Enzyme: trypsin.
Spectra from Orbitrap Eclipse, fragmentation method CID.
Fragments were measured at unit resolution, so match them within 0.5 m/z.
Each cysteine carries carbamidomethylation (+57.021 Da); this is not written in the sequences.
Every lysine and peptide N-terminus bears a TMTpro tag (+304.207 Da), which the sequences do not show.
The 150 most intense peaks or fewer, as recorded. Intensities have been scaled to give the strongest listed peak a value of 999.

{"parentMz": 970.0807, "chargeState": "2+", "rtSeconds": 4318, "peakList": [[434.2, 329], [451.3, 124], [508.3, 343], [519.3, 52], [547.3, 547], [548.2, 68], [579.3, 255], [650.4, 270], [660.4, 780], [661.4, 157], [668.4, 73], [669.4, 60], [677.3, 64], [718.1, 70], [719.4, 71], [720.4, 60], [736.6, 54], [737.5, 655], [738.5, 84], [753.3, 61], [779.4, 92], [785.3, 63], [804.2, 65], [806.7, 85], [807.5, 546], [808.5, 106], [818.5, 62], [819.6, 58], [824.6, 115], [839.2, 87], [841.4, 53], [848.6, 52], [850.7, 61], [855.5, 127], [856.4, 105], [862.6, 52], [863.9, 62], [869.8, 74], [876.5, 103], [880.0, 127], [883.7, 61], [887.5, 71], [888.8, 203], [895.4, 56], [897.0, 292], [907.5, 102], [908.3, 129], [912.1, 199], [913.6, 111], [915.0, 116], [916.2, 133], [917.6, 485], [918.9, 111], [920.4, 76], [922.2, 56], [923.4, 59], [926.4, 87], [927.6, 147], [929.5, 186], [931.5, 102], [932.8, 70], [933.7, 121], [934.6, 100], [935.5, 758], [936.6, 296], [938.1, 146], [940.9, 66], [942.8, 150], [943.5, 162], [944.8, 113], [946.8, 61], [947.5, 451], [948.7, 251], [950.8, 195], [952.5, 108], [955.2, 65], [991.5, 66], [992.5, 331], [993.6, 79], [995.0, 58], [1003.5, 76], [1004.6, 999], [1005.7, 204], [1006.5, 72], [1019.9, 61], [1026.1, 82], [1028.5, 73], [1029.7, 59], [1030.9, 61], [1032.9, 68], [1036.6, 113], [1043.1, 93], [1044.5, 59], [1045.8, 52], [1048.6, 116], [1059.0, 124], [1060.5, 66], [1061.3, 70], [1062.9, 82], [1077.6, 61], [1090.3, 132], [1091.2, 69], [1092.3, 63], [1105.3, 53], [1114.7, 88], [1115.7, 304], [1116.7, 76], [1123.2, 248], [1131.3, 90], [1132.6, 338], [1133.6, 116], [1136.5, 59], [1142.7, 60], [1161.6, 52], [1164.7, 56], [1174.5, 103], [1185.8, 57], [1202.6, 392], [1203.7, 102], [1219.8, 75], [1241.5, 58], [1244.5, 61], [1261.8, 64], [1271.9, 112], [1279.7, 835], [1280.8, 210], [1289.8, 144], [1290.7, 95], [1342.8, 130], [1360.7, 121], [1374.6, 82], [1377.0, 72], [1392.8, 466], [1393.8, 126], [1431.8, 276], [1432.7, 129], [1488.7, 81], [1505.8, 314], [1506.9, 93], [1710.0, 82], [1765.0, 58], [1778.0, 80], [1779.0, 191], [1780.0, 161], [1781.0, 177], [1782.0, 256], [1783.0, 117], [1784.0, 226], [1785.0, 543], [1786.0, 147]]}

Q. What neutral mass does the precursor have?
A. 1938.147 Da, calculated as (m/z − 1.00728) × 2.

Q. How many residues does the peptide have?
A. Length: 13 residues.

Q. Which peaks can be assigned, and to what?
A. 451.3 (y1), 508.3 (y2), 579.3 (y3), 650.4 (y4), 737.5 (y5), 947.5 (y7), 1004.6 (y8), 1132.6 (y9), 1279.7 (y10), 1392.8 (y11), 1505.8 (y12), 434.2 (b1), 547.3 (b2), 660.4 (b3), 807.5 (b4), 935.5 (b5), 992.5 (b6), 1202.6 (b8), 1289.8 (b9), 1360.7 (b10), 1431.8 (b11), 1488.7 (b12), 719.4 (y5-H2O), 929.5 (y7-H2O), 1115.7 (y9-NH3), 917.6 (b5-H2O), 1342.8 (b10-H2O), 519.3 (a2), 779.4 (a4), 907.5 (a5), 548.2 (b2 13C), 661.4 (b3 13C), 738.5 (y5 13C), 808.5 (b4 13C), 936.6 (b5 13C), 948.7 (y7 13C), 993.6 (b6 13C), 1005.7 (y8 13C), 1116.7 (y9-NH3 13C), 1133.6 (y9 13C), 1203.7 (b8 13C), 1280.8 (y10 13C), 1290.7 (b9 13C), 1393.8 (y11 13C), 1432.7 (b11 13C), 1506.9 (y12 13C)

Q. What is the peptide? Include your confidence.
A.
  EIIFQGPISAAGK (confidence 0.99)

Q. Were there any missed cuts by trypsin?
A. There are none.

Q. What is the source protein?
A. Synemin (SYNM, O15061), residues 1233 to 1245.

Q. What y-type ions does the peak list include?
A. y1, y2, y3, y4, y5, y7, y8, y9, y10, y11 and y12.

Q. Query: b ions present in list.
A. b1, b2, b3, b4, b5, b6, b8, b9, b10, b11 and b12.